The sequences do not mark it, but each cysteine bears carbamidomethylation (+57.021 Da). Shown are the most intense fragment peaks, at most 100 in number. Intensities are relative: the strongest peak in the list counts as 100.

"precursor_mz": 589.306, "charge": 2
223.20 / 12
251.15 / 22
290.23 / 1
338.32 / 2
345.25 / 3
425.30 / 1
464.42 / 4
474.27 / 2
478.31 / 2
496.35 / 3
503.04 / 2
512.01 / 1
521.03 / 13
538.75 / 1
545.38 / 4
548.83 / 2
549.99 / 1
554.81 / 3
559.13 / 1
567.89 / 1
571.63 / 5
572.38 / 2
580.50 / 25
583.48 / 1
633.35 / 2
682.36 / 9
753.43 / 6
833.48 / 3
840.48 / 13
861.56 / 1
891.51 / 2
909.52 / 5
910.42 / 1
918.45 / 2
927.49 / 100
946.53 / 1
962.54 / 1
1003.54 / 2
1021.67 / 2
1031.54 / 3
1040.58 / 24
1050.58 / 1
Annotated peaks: 223.20 = a2; 251.15 = b2; 338.32 = b3; 345.25 = y3; 464.42 = y9²⁺; 474.27 = y4; 478.31 = b5-H2O; 496.35 = b5; 521.03 = y10²⁺; 545.38 = y5; 580.50 = parent-H2O²⁺; 633.35 = b6; 682.36 = y6; 753.43 = y7; 833.48 = b8; 840.48 = y8; 909.52 = y9-H2O; 927.49 = y9; 946.53 = b9; 1003.54 = b10; 1040.58 = y10
Candidate sequences:
1) HLSSAHAELGR: high
Mods: none
Calculated monoisotopic mass: 1176.6000 Da
Explained intensity: 88%
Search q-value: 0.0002
Order taken from the database: none

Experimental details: Experimental condition: run type: fraction series; organism: Candidatus Nanohaloarchaeum antarcticus with Halorubrum lacusprofundi (enrichment co-culture); material: cells (whole cell protein extract); extract: SDS-PAGE gel slice, in-gel trypsin digest; fraction: gel slice below 52 kDa. The digest was prepared with trypsin. Mass spectrometer: Orbitrap Fusion Lumos. Fragment m/z values are accurate only to about 0.5.